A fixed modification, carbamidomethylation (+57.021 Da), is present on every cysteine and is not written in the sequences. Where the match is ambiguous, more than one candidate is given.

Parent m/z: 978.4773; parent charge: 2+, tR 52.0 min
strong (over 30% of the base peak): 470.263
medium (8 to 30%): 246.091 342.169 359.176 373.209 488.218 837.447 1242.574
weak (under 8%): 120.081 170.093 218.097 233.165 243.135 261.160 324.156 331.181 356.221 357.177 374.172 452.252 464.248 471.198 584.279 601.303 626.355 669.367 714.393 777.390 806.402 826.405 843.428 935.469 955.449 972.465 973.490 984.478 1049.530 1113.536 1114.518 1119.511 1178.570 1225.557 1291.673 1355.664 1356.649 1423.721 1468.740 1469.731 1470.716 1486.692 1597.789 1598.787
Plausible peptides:
1) NMLELLEEM[Oxidation]PNGVPPEK	0.99
Elemental formula: C84H138N20O29S2; Share of listed intensity explained: 84%; Bonds covered: 11 of 16; Protein's organism: Homo sapiens
Identified fragments: a2 218.097, int(LE) 243.135, b2 246.091, int(PPE) 324.156, a3 331.181, int(LEL) 356.221, b3 359.176, y3 373.209, y4-H2O 452.252, y4 470.263, b4-NH3 471.198, b4 488.218, b5-NH3 584.279, b5 601.303, y6 626.355, b6 714.393, b7-NH3 826.405, y8 837.447, b7 843.428, b8-NH3 955.449, b8 972.465, y9 984.478, y10-CH4SO 1049.530, y10 1113.536, b9 1119.511, y11-CH4SO 1178.570, y11-NH3 1225.557, y11 1242.574, y12 1355.664, y13 1468.740, y13 isotope 1469.731, b13 1486.692, y14 1597.789, y14 isotope 1598.787

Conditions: The sample material stems from Homo sapiens. The proteins had been digested by trypsin. MS2 fragmentation method: HCD.